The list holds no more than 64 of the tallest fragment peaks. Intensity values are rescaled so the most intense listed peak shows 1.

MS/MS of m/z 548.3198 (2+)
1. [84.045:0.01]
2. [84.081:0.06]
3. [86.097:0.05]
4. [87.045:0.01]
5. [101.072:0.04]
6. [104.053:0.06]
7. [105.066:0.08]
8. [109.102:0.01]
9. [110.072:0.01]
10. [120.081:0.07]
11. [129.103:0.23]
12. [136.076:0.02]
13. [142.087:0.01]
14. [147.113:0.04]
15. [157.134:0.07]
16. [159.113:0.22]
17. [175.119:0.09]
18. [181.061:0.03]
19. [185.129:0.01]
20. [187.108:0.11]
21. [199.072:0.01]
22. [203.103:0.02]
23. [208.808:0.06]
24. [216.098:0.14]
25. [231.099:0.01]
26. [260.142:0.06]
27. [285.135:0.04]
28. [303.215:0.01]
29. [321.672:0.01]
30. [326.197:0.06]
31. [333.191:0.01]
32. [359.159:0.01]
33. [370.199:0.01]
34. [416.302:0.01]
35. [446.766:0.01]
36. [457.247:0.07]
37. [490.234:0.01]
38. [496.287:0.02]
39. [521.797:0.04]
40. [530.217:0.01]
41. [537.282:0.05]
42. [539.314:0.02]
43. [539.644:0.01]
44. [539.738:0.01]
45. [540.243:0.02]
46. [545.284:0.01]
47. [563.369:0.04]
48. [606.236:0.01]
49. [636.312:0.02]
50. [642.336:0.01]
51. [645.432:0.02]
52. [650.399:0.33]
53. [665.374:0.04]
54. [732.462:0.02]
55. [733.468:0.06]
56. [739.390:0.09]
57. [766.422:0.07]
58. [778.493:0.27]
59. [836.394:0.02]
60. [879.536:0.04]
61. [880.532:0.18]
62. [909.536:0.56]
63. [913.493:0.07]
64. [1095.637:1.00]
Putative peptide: SVMKSFIKR
ID confidence: 99%
Other candidates: none close
Modifications: none
Calculated monoisotopic mass: 1094.6270 Da
Precursor mass error: -1.8 ppm
Explained intensity: 60%
Cleavages seen: 7 of 8
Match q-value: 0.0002
Protein's organism: Homo sapiens
Observed mass: 1094.625 Da
Ion assignments: p at 1095.64; y7 at 909.54; y5 at 650.40; y6 at 778.49; a2 at 159.11; b2 at 187.11; y1 at 175.12; immonium F at 120.08; immonium M at 104.05; immonium K-NH3 at 84.08; immonium L/I at 86.10; y4 at 563.37; y8-NH3++ at 496.29; p-H2O++ at 539.31; y2 at 303.22; y3 at 416.30

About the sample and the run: The sample analysed here came from Homo sapiens. Experimental condition: material: lung tumor tissue; clinical group: non-small cell lung carcinoma; extract: MHC class I immunoprecipitation (W6/32), eluted peptides. The experiment did not involve protease digestion of the sample. The mass spectrometer was orbitrap.